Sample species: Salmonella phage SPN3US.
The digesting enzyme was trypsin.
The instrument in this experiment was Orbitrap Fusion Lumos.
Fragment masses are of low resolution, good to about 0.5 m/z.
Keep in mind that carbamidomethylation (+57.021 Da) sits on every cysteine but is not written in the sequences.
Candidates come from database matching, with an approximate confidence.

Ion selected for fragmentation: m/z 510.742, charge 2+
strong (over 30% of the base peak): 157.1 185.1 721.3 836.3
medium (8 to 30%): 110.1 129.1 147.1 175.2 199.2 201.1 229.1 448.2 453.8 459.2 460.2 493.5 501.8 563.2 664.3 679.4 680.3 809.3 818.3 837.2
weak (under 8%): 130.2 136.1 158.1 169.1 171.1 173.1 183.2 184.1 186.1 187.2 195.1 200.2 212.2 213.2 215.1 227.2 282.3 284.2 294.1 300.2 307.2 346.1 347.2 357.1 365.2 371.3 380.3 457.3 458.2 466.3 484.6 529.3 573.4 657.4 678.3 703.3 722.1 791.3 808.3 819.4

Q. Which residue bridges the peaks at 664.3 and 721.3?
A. The residue mass of glycine (G) is 57.0, which matches the gap of 57.0.

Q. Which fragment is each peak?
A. 175.2: y1 | 448.2: y3 | 563.2: y4 | 664.3: y5 | 721.3: y6 | 836.3: y7 | 185.1: b2 | 300.2: b3 | 357.1: b4 | 458.2: b5 | 703.3: y6-18 | 818.3: y7-18 | 157.1: a2 | 501.8: parent-18(2+) | 722.1: y6 isotope | 837.2: y7 isotope

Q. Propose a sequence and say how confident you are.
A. ALDGTDCIR
Conf.: 99%
Other contenders: none found

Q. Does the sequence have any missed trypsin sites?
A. The peptide contains none.

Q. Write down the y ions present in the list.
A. y1, y3, y4, y5, y6 and y7.

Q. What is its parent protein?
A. Uncharacterized protein (SPN3US_0224, G5DEW7), residues 162 to 170.

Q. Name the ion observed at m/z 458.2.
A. m/z 458.2 is labelled b5, which refers to the first 5 residues (ALDGT), charge 1+.